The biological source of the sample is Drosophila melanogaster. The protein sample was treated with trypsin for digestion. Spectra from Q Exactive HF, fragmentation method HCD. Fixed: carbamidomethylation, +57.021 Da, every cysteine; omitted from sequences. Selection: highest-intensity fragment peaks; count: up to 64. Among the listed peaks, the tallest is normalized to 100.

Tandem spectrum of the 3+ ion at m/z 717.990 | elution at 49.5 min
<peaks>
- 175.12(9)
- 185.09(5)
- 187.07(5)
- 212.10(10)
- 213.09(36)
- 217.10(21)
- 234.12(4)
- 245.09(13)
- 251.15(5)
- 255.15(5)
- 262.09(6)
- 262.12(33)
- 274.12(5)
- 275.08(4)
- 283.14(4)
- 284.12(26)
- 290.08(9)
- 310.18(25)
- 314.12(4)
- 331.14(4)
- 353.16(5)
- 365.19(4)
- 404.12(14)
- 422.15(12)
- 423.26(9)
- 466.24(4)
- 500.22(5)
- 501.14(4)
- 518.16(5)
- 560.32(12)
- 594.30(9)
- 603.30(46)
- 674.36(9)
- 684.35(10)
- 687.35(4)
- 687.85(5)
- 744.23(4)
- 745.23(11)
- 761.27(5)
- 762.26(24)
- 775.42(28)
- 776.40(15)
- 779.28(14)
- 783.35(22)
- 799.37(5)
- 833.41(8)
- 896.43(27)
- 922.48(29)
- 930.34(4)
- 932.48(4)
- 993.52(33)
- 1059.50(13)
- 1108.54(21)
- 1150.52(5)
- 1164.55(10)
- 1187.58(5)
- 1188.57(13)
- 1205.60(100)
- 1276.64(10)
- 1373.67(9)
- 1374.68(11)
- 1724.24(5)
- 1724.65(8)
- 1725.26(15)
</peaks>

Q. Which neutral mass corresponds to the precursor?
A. Computed: 2150.948 Da. Method: (m/z − 1.00728) × 3.

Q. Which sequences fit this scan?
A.
  FNCENGGPAPDAFTNHIYK (99%)

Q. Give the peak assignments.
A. PD-CO internal (185.09), DA internal (187.07), GGP internal (212.10), PD internal (213.09), a2+ (234.12), b2-NH3+ (245.09), HI internal (251.15), CE-CO internal (262.09), b2+ (262.12), NC internal (275.08), GGPA internal (283.14), APD internal (284.12), CE internal (290.08), y2+ (310.18), TNH internal (353.16), NHI internal (365.19), NCE internal (404.12), b3+ (422.15), y3+ (423.26), TNHI internal (466.24), FTNH internal (500.22), y4+ (560.32), y10-H2O++ (594.30), y10++ (603.30), y5+ (674.36), y12++ (687.35), y12++ isotope (687.85), b7-H2O+ (761.27), b7-NH3+ (762.26), y6+ (775.42), b7+ (779.28), y7+ (922.48), b9-NH3+ (930.34), y8+ (993.52), y9+ (1108.54), y10-H2O+ (1187.58), y10-NH3+ (1188.57), y10+ (1205.60), y11+ (1276.64), y12+ (1373.67), y12+ isotope (1374.68)